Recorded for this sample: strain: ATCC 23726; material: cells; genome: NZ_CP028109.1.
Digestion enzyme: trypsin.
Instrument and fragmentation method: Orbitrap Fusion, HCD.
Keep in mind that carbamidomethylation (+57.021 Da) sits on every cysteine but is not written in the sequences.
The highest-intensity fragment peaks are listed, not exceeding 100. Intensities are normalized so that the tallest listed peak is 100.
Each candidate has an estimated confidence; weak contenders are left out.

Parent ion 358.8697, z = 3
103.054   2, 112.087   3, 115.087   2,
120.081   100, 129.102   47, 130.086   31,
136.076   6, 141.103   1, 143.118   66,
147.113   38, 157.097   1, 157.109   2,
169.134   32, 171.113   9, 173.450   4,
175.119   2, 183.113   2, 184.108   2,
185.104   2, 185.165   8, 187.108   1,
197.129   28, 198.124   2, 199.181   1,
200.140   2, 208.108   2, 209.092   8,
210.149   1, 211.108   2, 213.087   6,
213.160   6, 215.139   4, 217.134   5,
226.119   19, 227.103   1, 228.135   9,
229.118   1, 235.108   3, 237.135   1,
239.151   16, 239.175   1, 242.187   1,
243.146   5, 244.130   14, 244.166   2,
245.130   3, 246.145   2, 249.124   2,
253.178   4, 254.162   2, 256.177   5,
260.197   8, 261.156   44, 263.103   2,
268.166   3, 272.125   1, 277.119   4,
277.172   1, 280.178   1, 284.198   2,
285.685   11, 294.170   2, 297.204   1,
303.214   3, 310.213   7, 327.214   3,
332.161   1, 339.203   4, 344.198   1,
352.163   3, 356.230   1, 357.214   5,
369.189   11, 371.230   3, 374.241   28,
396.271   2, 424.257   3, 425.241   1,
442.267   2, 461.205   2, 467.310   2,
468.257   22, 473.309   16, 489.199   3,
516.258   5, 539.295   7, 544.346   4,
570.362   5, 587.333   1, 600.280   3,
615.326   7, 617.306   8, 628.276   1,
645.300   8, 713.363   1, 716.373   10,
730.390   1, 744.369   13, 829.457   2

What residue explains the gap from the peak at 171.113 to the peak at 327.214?
The separation is 156.101, consistent with arginine (R) at residue mass 156.101.

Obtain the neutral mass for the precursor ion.
(m/z − 1.00728) × 3 = 1073.587 Da.

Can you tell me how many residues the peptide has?
A total of 9 residues.

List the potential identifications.
AVRPDFEIK (firm)

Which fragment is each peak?
120.08 → imm F
143.12 → a2
129.10 → y1-H2O
147.11 → y1
130.09 → y1-NH3
468.26 → internal VRPD
369.19 → internal RPD
171.11 → b2
260.20 → y2
539.30 → b5
516.26 → internal RPDF
327.21 → b3
489.20 → internal PDFE
112.09 → imm R-NH3
371.23 → y3-H2O
242.19 → y2-H2O